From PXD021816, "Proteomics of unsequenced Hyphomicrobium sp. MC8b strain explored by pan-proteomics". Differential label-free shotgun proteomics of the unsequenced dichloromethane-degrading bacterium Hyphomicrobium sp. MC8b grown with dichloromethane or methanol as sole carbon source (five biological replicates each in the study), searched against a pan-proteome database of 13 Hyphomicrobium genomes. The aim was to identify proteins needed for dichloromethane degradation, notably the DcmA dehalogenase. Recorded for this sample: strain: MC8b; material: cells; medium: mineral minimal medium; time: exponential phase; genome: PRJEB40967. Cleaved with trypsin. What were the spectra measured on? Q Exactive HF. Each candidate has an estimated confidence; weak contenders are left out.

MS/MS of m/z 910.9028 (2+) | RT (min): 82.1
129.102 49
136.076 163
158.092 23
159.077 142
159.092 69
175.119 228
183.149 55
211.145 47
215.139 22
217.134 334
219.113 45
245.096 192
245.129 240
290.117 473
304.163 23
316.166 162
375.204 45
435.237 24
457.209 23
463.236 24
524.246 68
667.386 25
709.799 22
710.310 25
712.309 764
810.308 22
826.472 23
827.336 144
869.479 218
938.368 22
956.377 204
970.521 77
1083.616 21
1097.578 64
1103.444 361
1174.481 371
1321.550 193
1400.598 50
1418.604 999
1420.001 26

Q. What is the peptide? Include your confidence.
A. TGMLPFAFEDGMGYER (0.99)

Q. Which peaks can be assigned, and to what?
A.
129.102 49 ?
136.076 163 imm(Y)
158.092 23 y1-NH3
159.077 142 b2
159.092 69 ?
175.119 228 y1
183.149 55 internal LP-CO
211.145 47 internal LP
215.139 22 ?
217.134 334 internal PF-CO
219.113 45 internal FA
245.096 192 ?
245.129 240 internal PF
290.117 473 b3
304.163 23 y2
316.166 162 internal PFA
375.204 45 ?
435.237 24 ?
457.209 23 ?
463.236 24 internal PFAF
524.246 68 y4
667.386 25 ?
709.799 22 y12 2+
710.310 25 ?
712.309 764 y6
810.308 22 y7-NH3
826.472 23 ?
827.336 144 y7
869.479 218 ?
938.368 22 y8-H2O
956.377 204 y8
970.521 77 ?
1083.616 21 ?
1097.578 64 ?
1103.444 361 y9
1174.481 371 y10
1321.550 193 y11
1400.598 50 y12-H2O
1418.604 999 y12
1420.001 26 ?

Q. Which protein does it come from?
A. Glutamate--cysteine ligase (SAMN04488557_2592, A0A1I7NLH9, Hyphomicrobium facile), residues 244 to 259 (other genes whose proteins hold it: 1).